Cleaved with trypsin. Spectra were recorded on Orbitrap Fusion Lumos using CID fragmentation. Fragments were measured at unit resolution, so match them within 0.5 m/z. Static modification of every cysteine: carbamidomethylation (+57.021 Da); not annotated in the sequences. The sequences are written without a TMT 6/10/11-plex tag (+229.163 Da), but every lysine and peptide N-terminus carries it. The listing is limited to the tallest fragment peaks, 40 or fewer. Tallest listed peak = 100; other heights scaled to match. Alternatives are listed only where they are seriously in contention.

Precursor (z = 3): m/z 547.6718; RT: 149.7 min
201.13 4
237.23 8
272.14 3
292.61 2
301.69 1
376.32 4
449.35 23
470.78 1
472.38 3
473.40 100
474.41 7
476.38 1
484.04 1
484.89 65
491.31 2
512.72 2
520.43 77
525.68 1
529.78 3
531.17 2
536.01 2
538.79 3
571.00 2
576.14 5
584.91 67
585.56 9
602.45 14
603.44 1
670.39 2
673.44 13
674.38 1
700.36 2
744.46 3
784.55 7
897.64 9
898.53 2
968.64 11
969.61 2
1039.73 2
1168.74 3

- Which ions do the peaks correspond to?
  y2++ 237.23
y1 376.32
b6++ 449.35
y2 473.40
y2 isotope 474.41
b7++ 484.89
b8++ 520.43
b9++ 584.91
y3 602.45
y3 isotope 603.44
b4 670.39
y4 673.44
y4 isotope 674.38
y5 744.46
b5 784.55
b6 897.64
b6 isotope 898.53
b7 968.64
b7 isotope 969.61
b8 1039.73
b9 1168.74

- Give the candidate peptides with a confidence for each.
  VLDINLAAEPK
Probability correct: 99%